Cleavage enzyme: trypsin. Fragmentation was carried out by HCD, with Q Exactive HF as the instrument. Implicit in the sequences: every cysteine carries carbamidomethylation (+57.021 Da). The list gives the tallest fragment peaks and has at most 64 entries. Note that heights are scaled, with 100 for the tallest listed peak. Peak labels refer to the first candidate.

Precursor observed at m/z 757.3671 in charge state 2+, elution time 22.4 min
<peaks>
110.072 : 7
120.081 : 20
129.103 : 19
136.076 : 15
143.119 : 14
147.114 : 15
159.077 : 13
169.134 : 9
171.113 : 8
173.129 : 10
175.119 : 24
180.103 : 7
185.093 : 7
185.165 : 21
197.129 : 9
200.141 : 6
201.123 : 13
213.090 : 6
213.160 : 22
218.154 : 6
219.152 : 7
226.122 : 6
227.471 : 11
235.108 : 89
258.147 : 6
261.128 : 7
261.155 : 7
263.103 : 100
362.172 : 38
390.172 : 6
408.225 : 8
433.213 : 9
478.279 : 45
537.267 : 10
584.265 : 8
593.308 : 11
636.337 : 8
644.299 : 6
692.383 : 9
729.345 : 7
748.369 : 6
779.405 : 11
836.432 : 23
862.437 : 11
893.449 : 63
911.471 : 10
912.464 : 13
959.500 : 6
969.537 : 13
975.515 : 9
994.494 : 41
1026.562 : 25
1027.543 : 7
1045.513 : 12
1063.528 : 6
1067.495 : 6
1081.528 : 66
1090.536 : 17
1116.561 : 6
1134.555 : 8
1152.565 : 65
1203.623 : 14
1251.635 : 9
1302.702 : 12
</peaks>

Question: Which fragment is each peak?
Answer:
- y1, 175.12
- y4, 478.28
- y5, 593.31
- y7, 779.41
- y8, 836.43
- y9, 893.45
- y10, 994.49
- y11, 1081.53
- y12, 1152.57
- y13, 1251.64
- b2, 263.10
- b3, 362.17
- b4, 433.21
- y11-H2O, 1063.53
- y12-H2O, 1134.56
- a2, 235.11
- prec-H2O++, 748.37
- internal VA-CO, 143.12
- internal AS, 159.08
- internal VA, 171.11
- internal VAS, 258.15
- immonium F, 120.08

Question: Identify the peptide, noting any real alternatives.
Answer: DFVASTGGSVN[Deamidated]GFVR
Estimated confidence: 0.99

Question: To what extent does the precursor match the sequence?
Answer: m/z (calc) = 757.3677; error = -0.8 ppm.

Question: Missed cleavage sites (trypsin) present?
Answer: Missed sites: 0.